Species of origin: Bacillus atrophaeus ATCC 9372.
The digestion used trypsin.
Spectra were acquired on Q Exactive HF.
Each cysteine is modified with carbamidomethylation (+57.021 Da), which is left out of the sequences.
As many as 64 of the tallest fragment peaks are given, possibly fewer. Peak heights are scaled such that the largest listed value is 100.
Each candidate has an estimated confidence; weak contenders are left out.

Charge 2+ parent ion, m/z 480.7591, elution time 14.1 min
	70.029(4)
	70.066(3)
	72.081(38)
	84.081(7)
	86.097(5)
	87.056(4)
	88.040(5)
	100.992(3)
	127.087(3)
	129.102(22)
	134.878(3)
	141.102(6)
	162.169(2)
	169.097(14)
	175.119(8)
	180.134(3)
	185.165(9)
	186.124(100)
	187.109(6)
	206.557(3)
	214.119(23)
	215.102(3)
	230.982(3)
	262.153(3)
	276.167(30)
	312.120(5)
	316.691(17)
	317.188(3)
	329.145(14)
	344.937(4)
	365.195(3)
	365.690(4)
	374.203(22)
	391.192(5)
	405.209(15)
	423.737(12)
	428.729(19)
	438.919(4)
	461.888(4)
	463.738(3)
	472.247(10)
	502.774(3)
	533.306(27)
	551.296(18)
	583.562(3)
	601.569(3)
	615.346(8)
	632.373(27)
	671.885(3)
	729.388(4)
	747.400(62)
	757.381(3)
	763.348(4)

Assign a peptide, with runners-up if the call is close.
- NVDVKETR (prob. 0.99)

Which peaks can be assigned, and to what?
{"y1": 175.119, "y2": 276.167, "y3": 405.209, "y4": 533.306, "y5": 632.373, "y5++": 316.691, "y6": 747.400, "y6++": 374.203, "y7++": 423.737, "b2": 214.119, "b3": 329.145, "y5-NH3": 615.346, "y6-H2O": 729.388, "y6-H2O++": 365.195, "y6-NH3++": 365.690, "b3-NH3": 312.120, "a1": 87.056, "a2": 186.124, "parent-NH3++": 472.247, "int VD-CO": 187.109, "int VD": 215.102, "imm(V)": 72.081, "imm(K-NH3)": 84.081, "imm(D)": 88.040}